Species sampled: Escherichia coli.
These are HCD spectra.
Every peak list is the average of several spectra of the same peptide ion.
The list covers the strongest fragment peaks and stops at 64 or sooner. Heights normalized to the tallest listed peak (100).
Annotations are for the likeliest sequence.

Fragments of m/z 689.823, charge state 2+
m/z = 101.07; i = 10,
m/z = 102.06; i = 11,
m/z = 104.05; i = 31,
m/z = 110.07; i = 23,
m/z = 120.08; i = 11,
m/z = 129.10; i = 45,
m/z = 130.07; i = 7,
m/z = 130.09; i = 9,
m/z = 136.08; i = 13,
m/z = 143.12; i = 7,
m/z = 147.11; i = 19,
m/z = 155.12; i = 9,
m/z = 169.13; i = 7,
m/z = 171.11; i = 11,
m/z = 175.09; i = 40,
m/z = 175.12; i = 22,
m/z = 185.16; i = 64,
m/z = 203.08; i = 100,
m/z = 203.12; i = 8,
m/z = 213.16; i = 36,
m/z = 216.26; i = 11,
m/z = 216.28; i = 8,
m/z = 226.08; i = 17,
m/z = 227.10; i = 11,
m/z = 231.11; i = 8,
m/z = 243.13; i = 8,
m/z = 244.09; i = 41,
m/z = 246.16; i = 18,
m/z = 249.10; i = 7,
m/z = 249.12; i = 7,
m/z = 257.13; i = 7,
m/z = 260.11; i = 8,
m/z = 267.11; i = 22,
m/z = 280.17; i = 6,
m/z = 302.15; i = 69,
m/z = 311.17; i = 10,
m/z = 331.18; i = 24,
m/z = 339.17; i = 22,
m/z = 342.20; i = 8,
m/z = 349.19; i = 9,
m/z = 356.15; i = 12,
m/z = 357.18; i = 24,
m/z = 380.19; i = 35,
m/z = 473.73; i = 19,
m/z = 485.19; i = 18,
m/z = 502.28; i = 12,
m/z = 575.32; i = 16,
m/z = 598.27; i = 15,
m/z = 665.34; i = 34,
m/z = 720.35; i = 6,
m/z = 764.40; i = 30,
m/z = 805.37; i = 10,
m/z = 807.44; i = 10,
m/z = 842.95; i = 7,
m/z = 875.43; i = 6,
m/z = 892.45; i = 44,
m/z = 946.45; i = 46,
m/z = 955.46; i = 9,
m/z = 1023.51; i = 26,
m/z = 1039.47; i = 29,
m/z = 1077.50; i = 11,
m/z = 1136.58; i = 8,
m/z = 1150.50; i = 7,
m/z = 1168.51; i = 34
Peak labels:
mz,ion
203.08,b2
302.15,b3
946.45,y7
129.10,y1-H2O
175.09,a2
104.05,M immonium
331.18,y2-H2O
473.73,y7++
147.11,y1
485.19,int PEEE
598.27,int PEEEL
356.15,int PEE
102.06,E immonium
1077.50,y8
130.09,y1-NH3
349.19,y2
720.35,y5
Potential peptides:
1. MAVMPEEELW(ox)K [99%]
PTMs: oxidation on W10
Formula: C61H95N13O19S2
Calculated monoisotopic mass: 1377.6309 Da
Cleavages seen: 6 of 10
From protein: Magnesium-transporting ATPase, P-type 1 (mgtA, P0ABB8)
Location: 45-55
Species: Escherichia coli